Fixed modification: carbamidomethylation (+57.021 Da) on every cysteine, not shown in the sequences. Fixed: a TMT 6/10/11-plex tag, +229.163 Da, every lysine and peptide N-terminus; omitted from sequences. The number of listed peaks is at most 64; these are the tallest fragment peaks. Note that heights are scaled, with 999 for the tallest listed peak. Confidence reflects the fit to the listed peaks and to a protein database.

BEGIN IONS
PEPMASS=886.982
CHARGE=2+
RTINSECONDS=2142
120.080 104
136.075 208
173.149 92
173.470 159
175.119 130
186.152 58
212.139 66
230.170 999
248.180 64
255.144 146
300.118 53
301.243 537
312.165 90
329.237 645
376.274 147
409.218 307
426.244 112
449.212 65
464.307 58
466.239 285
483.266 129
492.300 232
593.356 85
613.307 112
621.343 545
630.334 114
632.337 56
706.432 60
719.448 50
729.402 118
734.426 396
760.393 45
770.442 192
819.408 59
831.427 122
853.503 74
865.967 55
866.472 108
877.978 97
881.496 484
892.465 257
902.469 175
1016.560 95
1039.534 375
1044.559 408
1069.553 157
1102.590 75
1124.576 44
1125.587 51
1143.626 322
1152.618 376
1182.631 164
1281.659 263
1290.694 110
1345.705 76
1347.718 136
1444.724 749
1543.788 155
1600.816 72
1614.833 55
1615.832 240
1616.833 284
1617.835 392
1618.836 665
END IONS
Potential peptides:
  VYELFYVFGPGPR	99%
Modified residues: only the fixed ones; Chemical formula: C85[13C]4H126N17[15N]O20; Monoisotopic mass: 1771.9500 Da; Explained intensity: 69%; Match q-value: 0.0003; Protein's organism: Chaetomium thermophilum
Fragment annotation:
m/z 230.170: intact tag
m/z 1444.724: y12
m/z 329.237: b1
m/z 621.343: b3
m/z 301.243: a1
m/z 881.496: b5
m/z 1044.559: b6
m/z 734.426: b4
m/z 1152.618: y10
m/z 1039.534: y9
m/z 1143.626: b7
m/z 409.218: y4-NH3
m/z 466.239: y5-NH3
m/z 1281.659: y11
m/z 892.465: y8
m/z 492.300: b2
m/z 136.075: immonium Y
m/z 255.144: y2-NH3
m/z 1347.718: b9
m/z 175.119: y1
m/z 483.266: y5
m/z 729.402: y7
m/z 630.334: y6
m/z 613.307: y6-NH3
m/z 426.244: y4
m/z 1290.694: b8
m/z 120.080: immonium F
m/z 877.978: p-H2O++
m/z 1016.560: a6
m/z 312.165: y3-NH3
m/z 853.503: a5
m/z 706.432: a4
m/z 464.307: a2

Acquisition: Source organism: Thermochaetoides thermophila. The sample: strain: CGMCC 3.17990; material: mycelium; medium: CCM medium; time: 3 days growth; temperature: 30, 50 and 55 °C mixed in one TMT set; fraction: 17. enzyme=trypsin. Acquisition details: instrument Q Exactive Plus, fragmentation HCD.